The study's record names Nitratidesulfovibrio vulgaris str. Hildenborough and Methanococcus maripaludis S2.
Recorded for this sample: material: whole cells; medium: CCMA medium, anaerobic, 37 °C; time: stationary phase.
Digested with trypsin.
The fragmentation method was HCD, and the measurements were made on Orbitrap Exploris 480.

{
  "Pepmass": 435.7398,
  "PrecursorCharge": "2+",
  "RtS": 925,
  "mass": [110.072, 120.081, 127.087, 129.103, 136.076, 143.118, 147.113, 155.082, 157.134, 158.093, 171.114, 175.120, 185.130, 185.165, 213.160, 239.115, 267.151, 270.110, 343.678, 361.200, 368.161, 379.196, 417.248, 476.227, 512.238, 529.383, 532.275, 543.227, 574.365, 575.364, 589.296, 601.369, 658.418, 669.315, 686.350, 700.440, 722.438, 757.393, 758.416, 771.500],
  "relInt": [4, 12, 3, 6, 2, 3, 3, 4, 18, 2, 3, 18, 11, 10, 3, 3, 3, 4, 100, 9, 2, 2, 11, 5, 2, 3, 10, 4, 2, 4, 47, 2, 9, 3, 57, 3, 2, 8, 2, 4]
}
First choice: IAPGDLER - near certain, 99%
Calculated mass: 869.4607 Da
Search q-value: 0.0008
Protein: Selenide, water dikinase (selD, Q72CF1)
Position in protein: 19-26
Species: Nitratidesulfovibrio vulgaris
Observed mass: 869.465 Da
Residues whose order the peaks leave open: L6-E7
Assigned peaks: 343.678 = y6²⁺, 686.350 = y6, 589.296 = y5, 157.134 = a2, 175.120 = y1, 185.130 = b2, 417.248 = y3, 532.275 = y4, 757.393 = y7, 155.082 = internal PG, 270.110 = internal PGD, 127.087 = internal PG-CO, 379.196 = y7²⁺, 158.093 = y1-NH3, 512.238 = internal PGDLE